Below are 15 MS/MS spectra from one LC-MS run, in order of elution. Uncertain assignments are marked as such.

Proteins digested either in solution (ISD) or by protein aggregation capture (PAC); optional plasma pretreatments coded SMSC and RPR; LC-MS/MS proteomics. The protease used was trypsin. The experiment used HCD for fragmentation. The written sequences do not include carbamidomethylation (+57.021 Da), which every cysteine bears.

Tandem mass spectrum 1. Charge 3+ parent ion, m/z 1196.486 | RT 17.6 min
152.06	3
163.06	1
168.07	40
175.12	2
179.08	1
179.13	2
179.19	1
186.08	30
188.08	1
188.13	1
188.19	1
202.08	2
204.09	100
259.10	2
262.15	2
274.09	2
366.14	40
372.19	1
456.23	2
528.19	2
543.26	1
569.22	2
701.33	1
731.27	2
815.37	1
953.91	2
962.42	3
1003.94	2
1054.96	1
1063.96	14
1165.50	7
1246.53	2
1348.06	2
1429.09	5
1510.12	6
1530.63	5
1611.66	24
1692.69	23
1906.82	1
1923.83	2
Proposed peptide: NSGLYTCQAN(+1663.61)NSASGHSR (90%)
Annotation: 175.12: y1+ +R | 262.15: y2+ +S | 456.23: y4+ +GH | 543.26: y5+ +S | 701.33: y7+ +SA | 815.37: y8+ +N | 202.08: b2+ +NS | 259.10: b3+ +G | 372.19: b4+ +L | 168.07: oxonium HexNAc-2H2O | 186.08: oxonium HexNAc-H2O | 204.09: oxonium HexNAc | 366.14: oxonium HexHexNAc | 528.19: oxonium Hex2HexNAc | 962.42: Y0++ | 1063.96: Y1++ | 1165.50: Y2++ | 1246.53: Y3++ | 1923.83: Y0+

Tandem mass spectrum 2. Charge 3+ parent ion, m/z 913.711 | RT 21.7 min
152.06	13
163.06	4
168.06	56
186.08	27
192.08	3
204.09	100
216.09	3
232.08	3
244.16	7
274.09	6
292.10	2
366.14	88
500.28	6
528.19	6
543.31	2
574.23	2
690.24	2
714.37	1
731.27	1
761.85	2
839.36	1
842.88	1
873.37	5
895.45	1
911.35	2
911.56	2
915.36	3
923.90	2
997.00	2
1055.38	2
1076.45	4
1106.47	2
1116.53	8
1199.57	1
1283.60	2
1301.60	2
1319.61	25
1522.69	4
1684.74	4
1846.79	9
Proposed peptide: NECGILADPK carrying about 1623 Da of N-glycan of unsettled composition (90%)
Annotation: 244.16: y2+ +PK | 543.31: y5+ +LAD | 574.23: b5+ | 873.37: b8+ +LAD | 168.06: oxonium HexNAc-2H2O | 186.08: oxonium HexNAc-H2O | 204.09: oxonium HexNAc | 366.14: oxonium HexHexNAc | 528.19: oxonium Hex2HexNAc | 761.85: Y2++ | 842.88: Y3++ | 923.90: Y4++ | 1116.53: Y0+ | 1319.61: Y1+ | 1522.69: Y2+ | 1684.74: Y3+ | 1846.79: Y4+

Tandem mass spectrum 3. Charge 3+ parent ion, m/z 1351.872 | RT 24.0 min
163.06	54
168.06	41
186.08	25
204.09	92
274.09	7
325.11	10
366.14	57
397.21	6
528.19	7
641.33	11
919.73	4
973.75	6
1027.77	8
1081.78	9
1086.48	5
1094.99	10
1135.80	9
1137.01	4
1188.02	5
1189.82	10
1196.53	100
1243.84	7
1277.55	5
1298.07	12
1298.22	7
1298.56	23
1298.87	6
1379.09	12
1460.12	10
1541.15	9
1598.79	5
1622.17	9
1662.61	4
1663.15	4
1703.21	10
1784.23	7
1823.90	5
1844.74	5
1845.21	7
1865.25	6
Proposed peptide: no peptide assigned

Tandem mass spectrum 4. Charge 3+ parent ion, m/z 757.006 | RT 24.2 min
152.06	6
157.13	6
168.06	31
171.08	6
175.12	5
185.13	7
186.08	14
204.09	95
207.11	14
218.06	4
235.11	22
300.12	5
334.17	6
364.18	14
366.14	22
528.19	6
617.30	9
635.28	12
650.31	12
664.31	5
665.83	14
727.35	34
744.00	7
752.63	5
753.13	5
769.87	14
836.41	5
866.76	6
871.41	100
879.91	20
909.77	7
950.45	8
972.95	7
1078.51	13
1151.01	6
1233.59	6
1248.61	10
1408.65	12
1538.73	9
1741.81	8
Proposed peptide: AYVCGIQNSVSAN(+730.26)R (90%)
Annotation: 175.12: y1+ +R | 235.11: b2+ +AY | 334.17: b3+ +V | 664.31: b6+ +CGI | 207.11: a2+ | 168.06: oxonium HexNAc-2H2O | 186.08: oxonium HexNAc-H2O | 204.09: oxonium HexNAc | 366.14: oxonium HexHexNAc | 528.19: oxonium Hex2HexNAc | 769.87: Y0++ | 871.41: Y1++ | 972.95: Y2++ | 1538.73: Y0+ | 1741.81: Y1+ | 218.06: int(CG)

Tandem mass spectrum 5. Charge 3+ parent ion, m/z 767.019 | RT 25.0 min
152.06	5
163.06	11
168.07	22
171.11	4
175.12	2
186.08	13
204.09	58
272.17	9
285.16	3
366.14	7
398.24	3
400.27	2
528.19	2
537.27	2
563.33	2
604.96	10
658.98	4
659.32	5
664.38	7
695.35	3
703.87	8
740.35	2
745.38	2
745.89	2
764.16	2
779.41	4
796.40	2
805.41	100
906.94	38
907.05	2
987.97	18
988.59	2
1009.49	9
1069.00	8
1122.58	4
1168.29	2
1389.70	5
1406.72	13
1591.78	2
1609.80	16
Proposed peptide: GLN(+892.32)LTEDTYKPR (90%)
Annotation: 175.12: y1+ +R | 272.17: y2+ +P | 400.27: y3+ +K | 563.33: y4+ +Y | 664.38: y5+ +T | 779.41: y6+ +D | 1009.49: y8+ +TE | 1122.58: y9+ +L | 171.11: b2+ +GL | 285.16: b3+ +N | 398.24: b4+ +L | 168.07: oxonium HexNAc-2H2O | 186.08: oxonium HexNAc-H2O | 204.09: oxonium HexNAc | 366.14: oxonium HexHexNAc | 528.19: oxonium Hex2HexNAc | 537.27: Y1+++ | 604.96: Y2+++ | 658.98: Y3+++ | 703.87: Y0++ | 805.41: Y1++ | 906.94: Y2++ | 987.97: Y3++ | 1069.00: Y4++ | 1406.72: Y0+ | 1609.80: Y1+ | 659.32: Y3+++ 13C

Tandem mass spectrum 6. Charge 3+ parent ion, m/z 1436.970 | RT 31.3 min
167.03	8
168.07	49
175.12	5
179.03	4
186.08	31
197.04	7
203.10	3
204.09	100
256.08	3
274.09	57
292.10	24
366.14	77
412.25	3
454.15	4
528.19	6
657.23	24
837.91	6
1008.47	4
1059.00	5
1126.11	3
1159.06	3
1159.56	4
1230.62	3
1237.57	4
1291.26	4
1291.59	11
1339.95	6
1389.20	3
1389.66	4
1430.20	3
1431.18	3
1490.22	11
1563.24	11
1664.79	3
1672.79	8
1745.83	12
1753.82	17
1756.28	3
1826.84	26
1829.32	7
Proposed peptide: FVNVTVTPEDQCRPNNVCTGVLTR with an N-glycan of composition HexNAc3Hex3Fuc1NeuAc1 (+1532.550 Da); the site is not settled (90%)
Annotation: 175.12: y1+ +R | 837.91: y14++ | 1008.47: y17++ +PED | 1059.00: y18++ +T | 1159.06: y20++ +TV | 168.07: oxonium HexNAc-2H2O | 186.08: oxonium HexNAc-H2O | 204.09: oxonium HexNAc | 274.09: oxonium NeuAc-H2O | 292.10: oxonium NeuAc | 366.14: oxonium HexHexNAc | 528.19: oxonium Hex2HexNAc | 657.23: oxonium HexHexNAcNeuAc | 1490.22: Y1++ | 1563.24: Y1+Fuc++ | 1664.79: Y2+Fuc++ | 1672.79: Y3++ | 1753.82: Y4++ | 1159.56: y20++ 13C

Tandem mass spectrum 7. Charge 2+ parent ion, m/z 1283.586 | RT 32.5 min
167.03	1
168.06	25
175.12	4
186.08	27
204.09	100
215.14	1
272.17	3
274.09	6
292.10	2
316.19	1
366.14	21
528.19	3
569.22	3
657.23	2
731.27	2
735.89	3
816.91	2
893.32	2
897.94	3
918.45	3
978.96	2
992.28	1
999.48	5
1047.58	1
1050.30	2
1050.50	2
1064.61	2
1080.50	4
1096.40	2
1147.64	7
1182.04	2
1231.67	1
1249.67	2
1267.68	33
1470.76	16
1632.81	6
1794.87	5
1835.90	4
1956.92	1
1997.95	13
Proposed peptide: TLTLFNVTR carrying about 1502 Da of N-glycan of unsettled composition (90%)
Annotation: 175.12: y1+ +R | 215.14: b2+ +TL | 316.19: b3+ +T | 168.06: oxonium HexNAc-2H2O | 186.08: oxonium HexNAc-H2O | 204.09: oxonium HexNAc | 366.14: oxonium HexHexNAc | 528.19: oxonium Hex2HexNAc | 735.89: Y2++ | 816.91: Y3++ | 897.94: Y4++ | 978.96: Y5++ | 1064.61: Y0+ | 1267.68: Y1+ | 1470.76: Y2+ | 1632.81: Y3+ | 1794.87: Y4+ | 1956.92: Y5+

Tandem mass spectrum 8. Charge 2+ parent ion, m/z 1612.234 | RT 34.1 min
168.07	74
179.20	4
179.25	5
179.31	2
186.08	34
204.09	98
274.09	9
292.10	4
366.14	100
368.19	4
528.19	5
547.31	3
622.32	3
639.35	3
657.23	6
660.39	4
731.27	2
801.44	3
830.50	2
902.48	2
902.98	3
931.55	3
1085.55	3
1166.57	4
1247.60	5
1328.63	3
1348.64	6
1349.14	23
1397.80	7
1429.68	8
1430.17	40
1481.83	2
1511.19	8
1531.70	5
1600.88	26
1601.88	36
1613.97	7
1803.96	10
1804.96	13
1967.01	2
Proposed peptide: VPGNVTAVLGETLK, glycosylated (about 1826 Da of glycan, composition uncertain) (90%)
Annotation: 547.31: y5+ | 660.39: y6+ +L | 830.50: y8+ +AV | 931.55: y9+ +T | 368.19: b4+ | 639.35: b7+ +VTA | 622.32: b7-NH3+ | 168.07: oxonium HexNAc-2H2O | 186.08: oxonium HexNAc-H2O | 204.09: oxonium HexNAc | 366.14: oxonium HexHexNAc | 528.19: oxonium Hex2HexNAc | 902.48: Y2++ | 1397.80: Y0+ | 1600.88: Y1+ | 1803.96: Y2+ | 902.98: Y2++ 13C | 1601.88: Y1+ 13C | 1804.96: Y2+ 13C

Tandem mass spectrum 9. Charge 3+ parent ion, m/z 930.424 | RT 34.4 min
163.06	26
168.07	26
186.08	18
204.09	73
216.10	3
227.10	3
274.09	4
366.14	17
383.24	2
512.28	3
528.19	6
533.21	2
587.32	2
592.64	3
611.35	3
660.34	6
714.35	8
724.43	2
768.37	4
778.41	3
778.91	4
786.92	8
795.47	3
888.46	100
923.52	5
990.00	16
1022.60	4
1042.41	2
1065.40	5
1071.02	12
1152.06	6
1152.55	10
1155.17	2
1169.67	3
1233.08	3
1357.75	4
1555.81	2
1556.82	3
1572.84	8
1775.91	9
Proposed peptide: TNSTFVQALVEHVK plus an N-glycan near 1216 Da; its composition is open (90%)
Annotation: 383.24: y3+ +HVK | 512.28: y4+ +E | 611.35: y5+ +V | 724.43: y6+ +L | 795.47: y7+ +A | 923.52: y8+ +Q | 1022.60: y9+ +V | 1169.67: y10+ +F | 1357.75: y12+ +ST | 216.10: b2+ +TN | 168.07: oxonium HexNAc-2H2O | 186.08: oxonium HexNAc-H2O | 204.09: oxonium HexNAc | 366.14: oxonium HexHexNAc | 528.19: oxonium Hex2HexNAc | 592.64: Y1+++ | 660.34: Y2+++ | 714.35: Y3+++ | 768.37: Y4+++ | 786.92: Y0++ | 888.46: Y1++ | 990.00: Y2++ | 1071.02: Y3++ | 1152.06: Y4++ | 1233.08: Y5++ | 1572.84: Y0+ | 1775.91: Y1+ | 1152.55: Y4++ 13C

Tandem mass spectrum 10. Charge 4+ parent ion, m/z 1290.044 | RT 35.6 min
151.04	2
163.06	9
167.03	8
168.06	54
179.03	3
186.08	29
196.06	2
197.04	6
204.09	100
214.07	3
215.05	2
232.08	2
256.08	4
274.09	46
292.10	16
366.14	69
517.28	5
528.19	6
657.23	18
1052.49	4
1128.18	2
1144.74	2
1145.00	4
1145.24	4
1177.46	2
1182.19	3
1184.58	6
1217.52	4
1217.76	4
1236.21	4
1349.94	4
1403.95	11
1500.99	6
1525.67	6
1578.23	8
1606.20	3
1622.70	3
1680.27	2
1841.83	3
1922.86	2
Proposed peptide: unassigned

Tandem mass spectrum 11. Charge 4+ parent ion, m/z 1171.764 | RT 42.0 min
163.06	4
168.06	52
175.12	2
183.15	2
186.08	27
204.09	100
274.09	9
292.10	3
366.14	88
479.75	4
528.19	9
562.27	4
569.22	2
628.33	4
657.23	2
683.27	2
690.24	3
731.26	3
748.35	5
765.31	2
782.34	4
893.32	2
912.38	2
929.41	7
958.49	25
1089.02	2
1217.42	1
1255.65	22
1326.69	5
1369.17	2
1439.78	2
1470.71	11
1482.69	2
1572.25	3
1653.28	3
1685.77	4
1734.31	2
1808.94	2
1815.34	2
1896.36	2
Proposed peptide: NPNNDQVFPNGTLAPSIPIWGGSWR plus an N-glycan near 1947 Da; its composition is open (90%)
Annotation: 175.12: y1+ +R | 562.27: y5+ | 748.35: y6+ +W | 958.49: y8+ +PI | 479.75: y8++ | 1255.65: y11+ +PSI | 628.33: y11++ | 1326.69: y12+ +A | 1439.78: y13+ +L | 1808.94: y17+ | 683.27: b6+ | 782.34: b7+ +V | 929.41: b8+ +F | 1482.69: b14+ | 765.31: b7-NH3+ | 912.38: b8-NH3+ | 168.06: oxonium HexNAc-2H2O | 186.08: oxonium HexNAc-H2O | 204.09: oxonium HexNAc | 366.14: oxonium HexHexNAc | 528.19: oxonium Hex2HexNAc | 1369.17: Y0++ | 1470.71: Y1++ | 1572.25: Y2++ | 1653.28: Y3++ | 1734.31: Y4++ | 1815.34: Y5++

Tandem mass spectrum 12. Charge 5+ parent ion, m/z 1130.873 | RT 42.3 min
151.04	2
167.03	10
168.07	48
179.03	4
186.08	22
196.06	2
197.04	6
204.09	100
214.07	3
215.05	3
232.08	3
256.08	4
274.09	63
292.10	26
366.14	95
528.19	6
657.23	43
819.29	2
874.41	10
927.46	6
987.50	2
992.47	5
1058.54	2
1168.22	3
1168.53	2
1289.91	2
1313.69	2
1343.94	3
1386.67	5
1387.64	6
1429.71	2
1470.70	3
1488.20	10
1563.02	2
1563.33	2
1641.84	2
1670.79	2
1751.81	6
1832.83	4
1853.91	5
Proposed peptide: NISDGFDGIPDNVDAALALPAHSYSGR plus an N-glycan near 2878 Da; its composition is open (90%)
Annotation: 874.41: y8+ | 987.50: y9+ +L | 1058.54: y10+ +A | 1313.69: y13+ +AAL | 1641.84: y16+ +NVD | 1853.91: y18+ +PD | 927.46: y18++ | 168.07: oxonium HexNAc-2H2O | 186.08: oxonium HexNAc-H2O | 204.09: oxonium HexNAc | 274.09: oxonium NeuAc-H2O | 292.10: oxonium NeuAc | 366.14: oxonium HexHexNAc | 528.19: oxonium Hex2HexNAc | 657.23: oxonium HexHexNAcNeuAc | 992.47: Y1+++ | 1386.67: Y0++ | 1488.20: Y1++ | 1832.83: Y5++

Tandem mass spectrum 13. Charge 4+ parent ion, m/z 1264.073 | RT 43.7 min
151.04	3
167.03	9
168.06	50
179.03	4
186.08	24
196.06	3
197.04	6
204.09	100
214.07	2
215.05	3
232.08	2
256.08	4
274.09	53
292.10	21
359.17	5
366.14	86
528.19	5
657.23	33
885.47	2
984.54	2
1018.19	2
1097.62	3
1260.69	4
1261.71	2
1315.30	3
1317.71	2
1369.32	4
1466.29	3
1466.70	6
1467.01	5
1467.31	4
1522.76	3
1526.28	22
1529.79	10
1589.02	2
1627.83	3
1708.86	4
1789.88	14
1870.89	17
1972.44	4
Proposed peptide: RSDSVILNVLYGPDAPTISPLN(+2204.77)TSYR (90%)
Annotation: 359.17: b3+ +RSD | 885.47: b8+ | 984.54: b9+ +V | 1097.62: b10+ +L | 1260.69: b11+ +Y | 1317.71: b12+ +G | 1529.79: b14+ +PD | 168.06: oxonium HexNAc-2H2O | 186.08: oxonium HexNAc-H2O | 204.09: oxonium HexNAc | 274.09: oxonium NeuAc-H2O | 292.10: oxonium NeuAc | 366.14: oxonium HexHexNAc | 528.19: oxonium Hex2HexNAc | 657.23: oxonium HexHexNAcNeuAc | 1526.28: Y1++ | 1627.83: Y2++ | 1708.86: Y3++ | 1789.88: Y4++ | 1870.89: Y5++

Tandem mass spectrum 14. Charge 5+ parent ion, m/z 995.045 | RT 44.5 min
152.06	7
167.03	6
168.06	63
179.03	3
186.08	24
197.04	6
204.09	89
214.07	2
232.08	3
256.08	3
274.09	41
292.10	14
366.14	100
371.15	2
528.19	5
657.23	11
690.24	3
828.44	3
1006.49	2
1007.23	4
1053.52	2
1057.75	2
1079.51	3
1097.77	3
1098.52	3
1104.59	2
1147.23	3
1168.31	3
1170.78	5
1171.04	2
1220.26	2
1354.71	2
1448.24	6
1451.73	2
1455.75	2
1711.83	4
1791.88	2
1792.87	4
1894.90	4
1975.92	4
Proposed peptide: no peptide assigned

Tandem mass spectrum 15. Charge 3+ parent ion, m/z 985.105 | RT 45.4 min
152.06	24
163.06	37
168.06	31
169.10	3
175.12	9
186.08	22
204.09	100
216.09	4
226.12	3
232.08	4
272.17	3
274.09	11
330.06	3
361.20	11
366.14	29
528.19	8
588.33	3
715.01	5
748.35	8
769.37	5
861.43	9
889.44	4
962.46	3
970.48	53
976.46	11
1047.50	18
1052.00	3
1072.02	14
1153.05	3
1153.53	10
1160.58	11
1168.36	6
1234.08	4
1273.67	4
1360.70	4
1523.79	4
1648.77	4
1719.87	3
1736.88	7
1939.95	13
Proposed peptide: VN(+1216.42)YSLLADICNLWR (90%)
Annotation: 175.12: y1+ +R | 361.20: y2+ +W | 588.33: y4+ +NL | 748.35: y5+ +C | 861.43: y6+ +I | 976.46: y7+ +D | 1047.50: y8+ +A | 1160.58: y9+ +L | 1273.67: y10+ +L | 1360.70: y11+ +S | 1523.79: y12+ +Y | 168.06: oxonium HexNAc-2H2O | 186.08: oxonium HexNAc-H2O | 204.09: oxonium HexNAc | 366.14: oxonium HexHexNAc | 528.19: oxonium Hex2HexNAc | 715.01: Y2+++ | 970.48: Y1++ | 1072.02: Y2++ | 1153.05: Y3++ | 1234.08: Y4++ | 1736.88: Y0+ | 1939.95: Y1+